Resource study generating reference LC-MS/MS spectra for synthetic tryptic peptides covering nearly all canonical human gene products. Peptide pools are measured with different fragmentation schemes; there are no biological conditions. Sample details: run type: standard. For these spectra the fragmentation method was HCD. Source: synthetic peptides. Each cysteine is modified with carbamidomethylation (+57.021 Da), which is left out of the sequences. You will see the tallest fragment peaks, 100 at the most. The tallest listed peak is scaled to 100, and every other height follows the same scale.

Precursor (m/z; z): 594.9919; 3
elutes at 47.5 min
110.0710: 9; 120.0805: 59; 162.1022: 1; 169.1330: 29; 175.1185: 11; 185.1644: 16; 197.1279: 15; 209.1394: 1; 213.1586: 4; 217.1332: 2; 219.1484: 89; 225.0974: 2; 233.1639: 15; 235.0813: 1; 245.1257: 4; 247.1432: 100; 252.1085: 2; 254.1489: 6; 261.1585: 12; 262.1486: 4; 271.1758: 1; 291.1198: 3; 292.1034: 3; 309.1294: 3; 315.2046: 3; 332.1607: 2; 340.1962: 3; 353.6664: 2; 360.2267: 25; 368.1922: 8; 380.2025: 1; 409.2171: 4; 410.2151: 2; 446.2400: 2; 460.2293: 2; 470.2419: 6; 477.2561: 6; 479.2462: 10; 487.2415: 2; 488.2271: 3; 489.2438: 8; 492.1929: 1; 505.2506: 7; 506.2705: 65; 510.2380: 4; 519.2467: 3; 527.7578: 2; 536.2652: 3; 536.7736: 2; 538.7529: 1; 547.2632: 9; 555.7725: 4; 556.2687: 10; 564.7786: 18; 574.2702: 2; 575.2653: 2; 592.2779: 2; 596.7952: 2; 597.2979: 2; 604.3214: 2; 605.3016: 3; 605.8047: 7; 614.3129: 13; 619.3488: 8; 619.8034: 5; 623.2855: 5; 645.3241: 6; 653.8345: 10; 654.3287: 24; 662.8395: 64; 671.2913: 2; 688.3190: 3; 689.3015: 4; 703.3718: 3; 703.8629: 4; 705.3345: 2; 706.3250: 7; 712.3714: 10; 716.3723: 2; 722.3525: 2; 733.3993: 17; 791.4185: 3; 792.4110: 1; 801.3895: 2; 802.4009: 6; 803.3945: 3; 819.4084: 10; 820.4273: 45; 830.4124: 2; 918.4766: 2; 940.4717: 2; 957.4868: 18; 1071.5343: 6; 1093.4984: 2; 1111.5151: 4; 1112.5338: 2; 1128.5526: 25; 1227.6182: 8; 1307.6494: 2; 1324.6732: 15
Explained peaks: 175.1185 -> y1+, 262.1486 -> y2+, 409.2171 -> y3+, 506.2705 -> y4+, 619.3488 -> y5+, 733.3993 -> y6+, 820.4273 -> y7+, 957.4868 -> y8+, 479.2462 -> y8++, 1071.5343 -> y9+, 536.2652 -> y9++, 1128.5526 -> y10+, 564.7786 -> y10++, 1227.6182 -> y11+, 614.3129 -> y11++, 1324.6732 -> y12+, 662.8395 -> y12++, 712.3714 -> y13++, 247.1432 -> b2+, 360.2267 -> b3+, 245.1257 -> y2-NH3+, 489.2438 -> y4-NH3+, 716.3723 -> y6-NH3+, 803.3945 -> y7-NH3+, 470.2419 -> y8-H2O++, 527.7578 -> y9-NH3++, 1111.5151 -> y10-NH3+, 555.7725 -> y10-H2O++, 556.2687 -> y10-NH3++, 605.3016 -> y11-H2O++, 605.8047 -> y11-NH3++, 1307.6494 -> y12-NH3+, 653.8345 -> y12-H2O++, 654.3287 -> y12-NH3++, 703.3718 -> y13-H2O++, 703.8629 -> y13-NH3++, 219.1484 -> a2+, 169.1330 -> int. VP-CO, 185.1644 -> int. IV-CO, 197.1279 -> int. VP, 213.1586 -> int. IV, 225.0974 -> int. HS, 233.1639 -> int. FI-CO, 252.1085 -> int. NH, 254.1489 -> int. PVG, 261.1585 -> int. FI, 309.1294 -> int. GNH, 332.1607 -> int. PFS, 368.1922 -> int. PVGN, 505.2506 -> int. PVGNH, 592.2779 -> int. PVGNHS, 110.0710 -> imm. H, 120.0805 -> imm. F
Sequences that fit:
1. VFIVPVGNHSNIPFSR: 99%
Mods: none | Elemental formula: C83H127N23O21 | Calculated mass: 1781.9577 Da | Mass error: -2.1 ppm | Explained intensity: 86% | Measured neutral mass: 1781.954 Da | Residues the ladder does not order: V1-F2